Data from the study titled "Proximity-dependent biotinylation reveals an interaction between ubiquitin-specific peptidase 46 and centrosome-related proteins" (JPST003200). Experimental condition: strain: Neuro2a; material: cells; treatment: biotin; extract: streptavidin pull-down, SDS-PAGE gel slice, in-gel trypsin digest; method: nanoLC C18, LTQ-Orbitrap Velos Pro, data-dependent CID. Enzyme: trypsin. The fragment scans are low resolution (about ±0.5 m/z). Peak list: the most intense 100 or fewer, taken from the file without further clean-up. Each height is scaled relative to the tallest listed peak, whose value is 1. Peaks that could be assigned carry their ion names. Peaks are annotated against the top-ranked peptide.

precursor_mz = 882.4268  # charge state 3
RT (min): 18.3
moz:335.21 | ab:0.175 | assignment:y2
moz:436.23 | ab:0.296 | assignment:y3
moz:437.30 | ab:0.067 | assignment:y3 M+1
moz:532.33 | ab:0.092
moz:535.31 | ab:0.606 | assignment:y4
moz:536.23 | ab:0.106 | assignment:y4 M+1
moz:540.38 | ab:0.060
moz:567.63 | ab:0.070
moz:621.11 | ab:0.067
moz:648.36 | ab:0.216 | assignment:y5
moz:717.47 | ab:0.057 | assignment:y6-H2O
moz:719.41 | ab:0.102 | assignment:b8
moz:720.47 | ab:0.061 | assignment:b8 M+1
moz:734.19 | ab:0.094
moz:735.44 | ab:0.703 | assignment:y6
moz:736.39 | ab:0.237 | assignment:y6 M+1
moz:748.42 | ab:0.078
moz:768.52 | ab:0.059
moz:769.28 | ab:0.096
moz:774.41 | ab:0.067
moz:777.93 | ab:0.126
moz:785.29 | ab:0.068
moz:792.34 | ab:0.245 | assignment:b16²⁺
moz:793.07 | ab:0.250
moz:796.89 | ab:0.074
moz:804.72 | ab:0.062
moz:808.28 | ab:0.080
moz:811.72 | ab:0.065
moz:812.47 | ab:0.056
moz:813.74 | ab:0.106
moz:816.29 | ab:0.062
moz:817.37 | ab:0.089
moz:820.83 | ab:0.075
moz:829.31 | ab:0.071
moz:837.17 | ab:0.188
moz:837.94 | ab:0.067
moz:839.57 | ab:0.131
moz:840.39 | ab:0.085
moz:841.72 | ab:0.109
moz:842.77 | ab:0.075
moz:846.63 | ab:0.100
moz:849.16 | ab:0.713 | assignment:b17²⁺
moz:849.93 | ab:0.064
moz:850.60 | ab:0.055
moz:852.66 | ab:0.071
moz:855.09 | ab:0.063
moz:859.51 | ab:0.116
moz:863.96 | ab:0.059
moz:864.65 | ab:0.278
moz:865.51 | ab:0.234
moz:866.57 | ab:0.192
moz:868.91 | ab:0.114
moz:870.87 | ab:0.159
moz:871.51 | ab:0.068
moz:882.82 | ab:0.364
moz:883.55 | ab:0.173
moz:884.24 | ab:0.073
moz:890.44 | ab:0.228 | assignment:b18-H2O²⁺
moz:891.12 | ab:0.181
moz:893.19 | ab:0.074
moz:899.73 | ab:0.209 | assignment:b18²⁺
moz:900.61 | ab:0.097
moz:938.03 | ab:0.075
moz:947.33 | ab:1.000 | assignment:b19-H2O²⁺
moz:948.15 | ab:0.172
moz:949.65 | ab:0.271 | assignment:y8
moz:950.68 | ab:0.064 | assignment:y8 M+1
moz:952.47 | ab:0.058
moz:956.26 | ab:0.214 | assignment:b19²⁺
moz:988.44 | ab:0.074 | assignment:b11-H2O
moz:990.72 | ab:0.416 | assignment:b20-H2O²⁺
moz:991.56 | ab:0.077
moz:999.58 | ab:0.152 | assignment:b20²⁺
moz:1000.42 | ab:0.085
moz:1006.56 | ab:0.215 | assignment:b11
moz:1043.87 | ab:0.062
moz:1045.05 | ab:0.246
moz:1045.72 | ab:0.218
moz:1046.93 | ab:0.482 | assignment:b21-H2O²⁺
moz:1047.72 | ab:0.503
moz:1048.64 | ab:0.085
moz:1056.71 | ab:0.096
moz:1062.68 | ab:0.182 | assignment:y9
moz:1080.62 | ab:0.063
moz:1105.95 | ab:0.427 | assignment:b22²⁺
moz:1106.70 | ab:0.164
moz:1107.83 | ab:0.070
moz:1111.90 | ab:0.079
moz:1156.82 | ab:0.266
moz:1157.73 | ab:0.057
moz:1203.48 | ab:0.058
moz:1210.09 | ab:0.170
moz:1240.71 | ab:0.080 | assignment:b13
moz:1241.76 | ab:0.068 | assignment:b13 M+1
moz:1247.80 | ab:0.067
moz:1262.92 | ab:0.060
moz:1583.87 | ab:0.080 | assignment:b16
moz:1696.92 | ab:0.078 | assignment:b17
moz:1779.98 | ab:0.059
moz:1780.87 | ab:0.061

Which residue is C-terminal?
R, that is, arginine.

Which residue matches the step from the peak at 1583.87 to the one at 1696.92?
The residue matching the gap of 113.05 is leucine or isoleucine (L/I), residue mass 113.08.

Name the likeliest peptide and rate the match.
GSGM[+15.9949]IAGESSLAYDEVITISLVTC[+57.0215]R
Conf.: 90%

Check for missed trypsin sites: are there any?
None present.

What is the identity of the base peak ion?
m/z 947.33 is due to b19-H2O²⁺, that is, the first 19 residues (GSGMIAGESSLAYDEVITI), charge 2+ after loss of water.

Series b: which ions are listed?
b8, b11, b13, b16, b17, b18, b19, b20 and b22.

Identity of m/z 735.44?
Ion y6 is the peak at m/z 735.44: the last 6 residues (SLVTCR), charge 1+.